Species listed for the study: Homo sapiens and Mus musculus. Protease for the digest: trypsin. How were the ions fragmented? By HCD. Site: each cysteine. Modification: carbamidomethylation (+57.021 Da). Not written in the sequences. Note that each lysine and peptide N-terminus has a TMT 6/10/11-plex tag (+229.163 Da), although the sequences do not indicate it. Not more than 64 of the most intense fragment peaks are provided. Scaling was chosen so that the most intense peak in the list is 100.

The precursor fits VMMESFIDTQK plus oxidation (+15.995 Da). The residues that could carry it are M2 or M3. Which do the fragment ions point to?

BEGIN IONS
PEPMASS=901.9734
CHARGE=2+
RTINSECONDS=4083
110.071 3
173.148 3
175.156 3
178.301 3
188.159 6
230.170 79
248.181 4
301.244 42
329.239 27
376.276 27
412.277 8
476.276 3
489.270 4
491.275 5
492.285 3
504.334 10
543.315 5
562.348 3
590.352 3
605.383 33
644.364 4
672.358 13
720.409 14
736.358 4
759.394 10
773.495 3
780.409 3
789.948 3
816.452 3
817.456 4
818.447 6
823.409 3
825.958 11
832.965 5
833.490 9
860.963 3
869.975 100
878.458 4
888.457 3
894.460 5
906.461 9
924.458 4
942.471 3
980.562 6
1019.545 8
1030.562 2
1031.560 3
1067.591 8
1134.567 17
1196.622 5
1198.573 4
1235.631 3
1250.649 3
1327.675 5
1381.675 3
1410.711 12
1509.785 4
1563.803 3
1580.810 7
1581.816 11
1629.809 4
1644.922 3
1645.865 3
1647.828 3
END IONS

The peptide is VM[+15.9949]MESFIDTQK; the site is M2. M2, not M3, is consistent with b2 at 476.276 and y9 at 1327.675.

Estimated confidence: very strong
Fragment assignments: 230.17 (tag ion); 301.24 (a1); 329.24 (b1); 376.28 (y1); 412.28 (b2-CH4SO); 476.28 (b2); 504.33 (y2); 543.32 (b3-CH4SO); 605.38 (y3); 672.36 (b4-CH4SO); 720.41 (y4); 736.36 (b4); 759.39 (b5-CH4SO); 833.49 (y5); 869.98 (precursor-CH4SO++); 906.46 (b6-CH4SO); 980.56 (y6); 1019.55 (b7-CH4SO); 1067.59 (y7); 1134.57 (b8-CH4SO); 1198.57 (b8); 1327.68 (y9); 1410.71 (y10-CH4SO)